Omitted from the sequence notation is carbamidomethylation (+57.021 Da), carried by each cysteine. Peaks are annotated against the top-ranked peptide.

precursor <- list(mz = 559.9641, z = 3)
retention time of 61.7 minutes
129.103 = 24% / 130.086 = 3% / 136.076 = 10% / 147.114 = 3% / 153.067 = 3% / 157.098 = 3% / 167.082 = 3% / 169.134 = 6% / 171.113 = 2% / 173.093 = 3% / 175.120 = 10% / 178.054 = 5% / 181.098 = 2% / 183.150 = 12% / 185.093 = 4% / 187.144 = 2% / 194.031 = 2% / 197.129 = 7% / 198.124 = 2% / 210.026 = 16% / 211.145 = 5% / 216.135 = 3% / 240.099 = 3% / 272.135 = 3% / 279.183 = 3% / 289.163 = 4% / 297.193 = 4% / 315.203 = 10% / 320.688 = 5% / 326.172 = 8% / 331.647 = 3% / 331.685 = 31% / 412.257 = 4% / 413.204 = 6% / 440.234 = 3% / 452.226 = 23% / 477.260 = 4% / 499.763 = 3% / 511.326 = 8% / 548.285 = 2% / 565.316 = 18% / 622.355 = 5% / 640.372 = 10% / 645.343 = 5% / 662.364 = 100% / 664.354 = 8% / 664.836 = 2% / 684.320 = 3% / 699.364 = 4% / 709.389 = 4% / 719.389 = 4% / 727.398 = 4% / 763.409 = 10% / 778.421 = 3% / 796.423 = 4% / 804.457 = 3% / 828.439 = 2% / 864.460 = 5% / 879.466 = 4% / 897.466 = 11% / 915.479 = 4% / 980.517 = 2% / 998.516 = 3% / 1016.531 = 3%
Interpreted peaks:
ion	m/z
y_5	662.364
y_5 2+	331.685
y_3	452.226
y_4	565.316
internal-PL-CO	183.150
b_9-H2O	897.466
b_6	640.372
b_3	315.203
imm Y	136.076
y_6	763.409
y_1	175.120
b_5	511.326
internal-PVE	326.172
internal-VP	197.129
internal-VP-CO	169.134
internal-PVES	413.204
internal-PL	211.145
y_7	864.460
b_6-H2O	622.355
y_5-NH3	645.343
b_6 2+	320.688
b_9	915.479
b_7	727.398
b_4	412.257
b_7-H2O	709.389
b_3-H2O	297.193
b_8-H2O	796.423
y_2	289.163
b_10-H2O	998.516
y_2-NH3	272.135
b_10-H2O 2+	499.763
b_2	216.135
b_10	1016.531
b_2-H2O	198.124
y_4-NH3	548.285
Sequences that fit:
1) KSVPVESSTTPLYNR (prob. 99%)
Explained intensity: 74%
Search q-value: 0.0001
Precursor neutral mass: 1676.870 Da
Order not shown by the fragments: K1-S2

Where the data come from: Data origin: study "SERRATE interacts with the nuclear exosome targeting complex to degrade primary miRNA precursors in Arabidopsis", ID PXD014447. The sample analysed here came from Arabidopsis thaliana. Protein cleavage by trypsin. The mass spectrometer used for acquisition was Q Exactive.